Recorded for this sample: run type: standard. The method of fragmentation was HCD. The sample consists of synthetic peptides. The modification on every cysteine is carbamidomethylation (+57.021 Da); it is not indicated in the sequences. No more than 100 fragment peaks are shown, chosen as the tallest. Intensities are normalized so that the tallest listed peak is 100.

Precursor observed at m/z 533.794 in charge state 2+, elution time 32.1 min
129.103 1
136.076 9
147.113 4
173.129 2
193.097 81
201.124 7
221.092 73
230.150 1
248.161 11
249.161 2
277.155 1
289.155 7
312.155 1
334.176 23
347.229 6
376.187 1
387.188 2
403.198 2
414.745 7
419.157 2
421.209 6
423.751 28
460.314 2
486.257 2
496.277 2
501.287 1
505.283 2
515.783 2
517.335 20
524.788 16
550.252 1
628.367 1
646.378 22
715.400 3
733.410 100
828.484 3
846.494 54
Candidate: GYLSEGLVTK, 99%
PTMs: none; Chemical formula: C48H79N11O16; Theoretical neutral mass: 1065.5706 Da; Measured neutral mass: 1065.573 Da
Peak labels: 147.113 [y1] | 248.161 [y2] | 347.229 [y3] | 460.314 [y4] | 517.335 [y5] | 646.378 [y6] | 733.410 [y7] | 846.494 [y8] | 423.751 [y8²⁺] | 505.283 [y9²⁺] | 221.092 [b2] | 334.176 [b3] | 421.209 [b4] | 550.252 [b5] | 129.103 [y1-H2O] | 230.150 [y2-H2O] | 628.367 [y6-H2O] | 715.400 [y7-H2O] | 828.484 [y8-H2O] | 414.745 [y8-H2O²⁺] | 496.277 [y9-H2O²⁺] | 403.198 [b4-H2O] | 193.097 [a2] | 524.788 [parent-H2O²⁺] | 173.129 [int. LS-CO] | 201.124 [int. LS] | 249.161 [int. YL-CO] | 277.155 [int. YL] | 387.188 [int. LSEG] | 136.076 [imm(Y)]